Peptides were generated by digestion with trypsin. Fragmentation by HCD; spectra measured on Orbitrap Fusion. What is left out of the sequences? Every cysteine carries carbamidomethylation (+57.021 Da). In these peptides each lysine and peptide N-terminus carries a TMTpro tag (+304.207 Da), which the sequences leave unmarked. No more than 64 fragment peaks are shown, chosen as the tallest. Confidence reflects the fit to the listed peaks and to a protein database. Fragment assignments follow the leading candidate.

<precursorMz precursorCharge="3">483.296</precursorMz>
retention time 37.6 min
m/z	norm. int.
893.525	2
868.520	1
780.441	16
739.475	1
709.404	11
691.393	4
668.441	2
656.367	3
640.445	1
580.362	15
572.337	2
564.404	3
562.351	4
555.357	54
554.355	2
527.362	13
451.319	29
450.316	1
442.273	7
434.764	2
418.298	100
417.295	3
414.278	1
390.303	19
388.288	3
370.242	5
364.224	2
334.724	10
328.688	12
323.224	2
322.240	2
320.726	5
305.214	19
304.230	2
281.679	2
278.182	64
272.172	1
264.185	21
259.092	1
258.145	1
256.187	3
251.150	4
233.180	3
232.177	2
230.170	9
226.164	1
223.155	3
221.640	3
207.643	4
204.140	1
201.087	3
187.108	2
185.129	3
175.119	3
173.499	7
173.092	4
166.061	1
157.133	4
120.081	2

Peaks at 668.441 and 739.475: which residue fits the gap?
The residue matching the gap of 71.034 is alanine (A), residue mass 71.037.

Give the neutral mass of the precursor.
That works out to 1446.866 Da: (m/z − 1.00728) × 3.

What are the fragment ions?
451.32 [y1]; 226.16 [y1++]; 580.36 [y2]; 709.40 [y3]; 780.44 [y4]; 893.53 [y5]; 442.27 [b1]; 221.64 [b1++]; 555.36 [b2]; 278.18 [b2++]; 668.44 [b3]; 334.72 [b3++]; 739.48 [b4]; 370.24 [b4++]; 868.52 [b5]; 434.76 [b5++]; 562.35 [y2-H2O]; 281.68 [y2-H2O++]; 691.39 [y3-H2O]; 414.28 [a1]; 527.36 [a2]; 640.45 [a3]; 157.13 [internal LA-CO]; 173.09 [internal AE-CO]; 185.13 [internal LA]; 201.09 [internal AE]; 259.09 [internal EE]; 305.21 [whole tag]

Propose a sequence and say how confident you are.
* HLLAEEK, 99%

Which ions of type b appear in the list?
b1, b2, b3, b4 and b5.

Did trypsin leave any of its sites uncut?
None were missed.

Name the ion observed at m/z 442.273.
At m/z 442.273: b1, corresponding to the first residue (H), charge 1+.

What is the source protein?
E3 ubiquitin-protein ligase TRIM35 (Trim35, Q5RKG6), residues 217 to 223.